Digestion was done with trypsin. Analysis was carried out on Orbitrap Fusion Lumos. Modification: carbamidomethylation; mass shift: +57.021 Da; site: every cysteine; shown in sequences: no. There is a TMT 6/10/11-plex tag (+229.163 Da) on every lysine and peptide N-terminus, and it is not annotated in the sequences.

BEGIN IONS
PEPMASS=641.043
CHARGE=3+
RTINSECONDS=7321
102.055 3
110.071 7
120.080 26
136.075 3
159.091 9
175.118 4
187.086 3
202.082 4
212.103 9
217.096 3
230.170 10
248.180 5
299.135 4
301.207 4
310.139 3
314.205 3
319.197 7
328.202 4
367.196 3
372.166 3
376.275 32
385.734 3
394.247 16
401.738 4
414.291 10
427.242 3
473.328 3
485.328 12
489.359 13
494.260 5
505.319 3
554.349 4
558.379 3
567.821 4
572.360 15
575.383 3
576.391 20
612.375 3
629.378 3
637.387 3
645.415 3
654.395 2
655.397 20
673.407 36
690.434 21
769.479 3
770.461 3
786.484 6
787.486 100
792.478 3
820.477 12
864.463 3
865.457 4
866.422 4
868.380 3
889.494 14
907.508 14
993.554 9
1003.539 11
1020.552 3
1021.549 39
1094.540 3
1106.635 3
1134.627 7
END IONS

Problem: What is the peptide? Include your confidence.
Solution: AIASTFSNIPNSLK [99%]

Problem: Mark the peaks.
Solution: 376.275 is y1, 489.359 is y2, 576.391 is y3, 690.434 is y4, 787.486 is y5, 394.247 is y5^2, 301.207 is b1, 414.291 is b2, 485.328 is b3, 572.360 is b4, 673.407 is b5, 820.477 is b6, 907.508 is b7, 1021.549 is b8, 1134.627 is b9, 558.379 is y3-18, 769.479 is y5-18, 770.461 is y5-17, 385.734 is y5-17^2, 554.349 is b4-18, 655.397 is b5-18, 889.494 is b7-18, 1003.539 is b8-18, 645.415 is a5, 792.478 is a6, 993.554 is a8, 1106.635 is a9, 202.082 is int. SN, 212.103 is int. PN, 299.135 is int. PNS, 120.080 is immonium F, 230.170 is tag ion

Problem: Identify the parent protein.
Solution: Apolipoprotein C-I (APOC1, P0DM82), residues 29 to 42 (shared; other genes: 1).

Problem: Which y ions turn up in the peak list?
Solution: y1, y2, y3, y4 and y5.